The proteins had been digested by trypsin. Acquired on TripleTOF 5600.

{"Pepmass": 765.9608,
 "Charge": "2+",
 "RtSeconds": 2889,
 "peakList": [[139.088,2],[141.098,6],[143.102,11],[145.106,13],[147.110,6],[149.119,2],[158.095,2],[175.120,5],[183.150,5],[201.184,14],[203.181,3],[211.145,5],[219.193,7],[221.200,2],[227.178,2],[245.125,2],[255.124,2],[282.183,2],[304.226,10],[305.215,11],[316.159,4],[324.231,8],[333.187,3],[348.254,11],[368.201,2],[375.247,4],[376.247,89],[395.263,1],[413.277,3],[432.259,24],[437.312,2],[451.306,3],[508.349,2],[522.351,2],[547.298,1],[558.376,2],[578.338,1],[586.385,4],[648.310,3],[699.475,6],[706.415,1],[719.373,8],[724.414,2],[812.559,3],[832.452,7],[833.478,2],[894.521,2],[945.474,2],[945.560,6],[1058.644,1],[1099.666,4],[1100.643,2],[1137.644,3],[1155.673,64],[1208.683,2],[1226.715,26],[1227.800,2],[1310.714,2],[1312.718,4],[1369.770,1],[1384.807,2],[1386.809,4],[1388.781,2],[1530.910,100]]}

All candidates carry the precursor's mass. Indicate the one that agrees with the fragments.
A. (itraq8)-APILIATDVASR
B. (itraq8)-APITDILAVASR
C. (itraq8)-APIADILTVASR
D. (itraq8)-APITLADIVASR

Answer: A
Matched b and y ions by option: 12 for A, 8 for B, 8 for C and 8 for D.

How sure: 99%
Ion assignments: precursor 1530.91, b1 376.25, y11 1155.67, y4 432.26, a1 348.25, tag ion 305.22, int PIL 324.23, y7 719.37, y8 832.45, b4 699.48, int PI 211.15, y1 175.12, int PI-CO 183.15, y3-NH3 316.16, b3 586.39, b8 1099.67, y3 333.19, y11-H2O 1137.64, b5 812.56, int PILI 437.31, y2-NH3 245.13, y1-NH3 158.10, int PILIA 508.35, y11^2 578.34